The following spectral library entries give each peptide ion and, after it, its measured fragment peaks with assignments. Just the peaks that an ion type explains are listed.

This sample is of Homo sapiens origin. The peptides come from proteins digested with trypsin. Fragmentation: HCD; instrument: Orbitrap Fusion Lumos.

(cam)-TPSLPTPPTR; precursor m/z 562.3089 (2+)
> mz 131.081 h 97 assignment a1
> mz 175.118 h 75 assignment y1
> mz 183.112 h 25 assignment int. SL-H2O
> mz 185.091 h 40 assignment int. PS
> mz 201.122 h 25 assignment int. SL
> mz 228.132 h 39 assignment a2
> mz 256.127 h 100 assignment b2
> mz 280.164 h 47 assignment int. PSL-H2O
> mz 298.174 h 44 assignment int. PSL
> mz 325.149 h 68 assignment b3-H2O
> mz 334.688 h 35 assignment y6^2
> mz 343.159 h 65 assignment b3
> mz 391.233 h 16 assignment y7^2
> mz 393.211 h 24 assignment int. PTPP
> mz 395.225 h 21 assignment int. PSLP
> mz 428.247 h 40 assignment a4
> mz 438.233 h 137 assignment b4-H2O
> mz 456.242 h 115 assignment b4
> mz 470.269 h 84 assignment y4
> mz 474.266 h 51 assignment y9-H2O^2
> mz 483.272 h 212 assignment y9^2
> mz 553.300 h 57 assignment b5
> mz 571.317 h 29 assignment y5
> mz 650.353 h 27 assignment y6-H2O
> mz 668.369 h 999 assignment y6
> mz 781.452 h 85 assignment y7
> mz 830.432 h 36 assignment b8-H2O
> mz 868.484 h 225 assignment y8
> mz 965.535 h 186 assignment y9
How sure: 0.85